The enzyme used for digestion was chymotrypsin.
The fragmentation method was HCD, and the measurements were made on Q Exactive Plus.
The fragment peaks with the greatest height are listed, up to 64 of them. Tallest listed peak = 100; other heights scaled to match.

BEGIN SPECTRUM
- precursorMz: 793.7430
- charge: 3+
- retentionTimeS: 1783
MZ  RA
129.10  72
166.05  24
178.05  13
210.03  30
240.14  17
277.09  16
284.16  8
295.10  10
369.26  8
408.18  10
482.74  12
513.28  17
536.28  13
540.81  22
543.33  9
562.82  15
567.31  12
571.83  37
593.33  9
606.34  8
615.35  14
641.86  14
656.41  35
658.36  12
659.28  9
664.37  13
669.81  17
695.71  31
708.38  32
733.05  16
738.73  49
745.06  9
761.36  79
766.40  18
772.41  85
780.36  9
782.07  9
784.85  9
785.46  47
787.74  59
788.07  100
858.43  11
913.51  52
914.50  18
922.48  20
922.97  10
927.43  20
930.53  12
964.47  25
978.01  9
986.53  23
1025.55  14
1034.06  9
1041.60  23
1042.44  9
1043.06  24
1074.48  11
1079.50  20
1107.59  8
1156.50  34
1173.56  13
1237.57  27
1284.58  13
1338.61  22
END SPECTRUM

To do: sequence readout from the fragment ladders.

In neutral form, the 3+ precursor at m/z 793.7430 has a mass of 2378.207 Da.

y series (read from the C-terminus; start 19.018, water plus a proton):
y1 166.05: +147.03 = M(+15.99)
y2 295.10: +129.05 = E
y3 408.18: +113.08 = L/I
y4 536.28: +128.10 = K
y5 664.37: +128.09 = K
y(n) 964.47: +300.10 = unidentified residues
y(n) 1079.50: +115.03 = D
y(n) 1237.57: +158.07 = a gap that could be A + S, or G + T
y(n) 1338.61: +101.04 = T
From the last y ion up to MH+: 1040.60 = unidentified residues

b ladder, starting at 1.007 for a proton, read from the N-terminus:
b(n) 369.26: +368.25 = unidentified residues
b(n) 543.33: +174.07 = tentatively S + S
b(n) 656.41: +113.08 = L/I
b(n) 785.46: +129.05 = E
b(n) 913.51: +128.05 = Q
b(n) 1041.60: +128.09 = K

Reading, N- to C-terminus: <368.25><174.07>LEQKT<158.07>D<300.10>KKLEM(ox) (unresolved stretches are given as masses). Read L as L or I.

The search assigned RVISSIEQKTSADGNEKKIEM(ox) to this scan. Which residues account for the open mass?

The gap of 368.25 is RVI, calculated 368.254.
The gap of 174.07 is SS, calculated 174.064.
The gap of 158.07 is SA, calculated 158.069.
The gap of 300.10 is GNE, calculated 300.107.
The peptide's calculated mass is 2378.211 Da.

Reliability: confident
Peak identities: 788.07 precursor-NH3³⁺, 772.41 precursor-CH4SO³⁺, 787.74 precursor-H2O³⁺, 913.51 b8, 785.46 b7, 571.83 b10²⁺, 656.41 b6, 708.38 b13²⁺, 1237.57 y11, 964.47 y8, 166.05 y1, 1043.06 b19²⁺, 1041.60 b9, 986.53 b18²⁺, 1338.61 y12, 922.48 b17²⁺, 1079.50 y9, 669.81 y12²⁺, 277.09 y2-H2O, 562.82 b10-H2O²⁺, 615.35 b11²⁺, 641.86 b12-H2O²⁺, 536.28 y4, 664.37 y5, 482.74 y8²⁺, 858.43 b16²⁺, 408.18 y3, 295.10 y2, 978.01 b18-NH3²⁺, 1034.06 b19-H2O²⁺, 543.33 b5, 1107.59 b20²⁺, 606.34 b11-H2O²⁺, 369.26 b3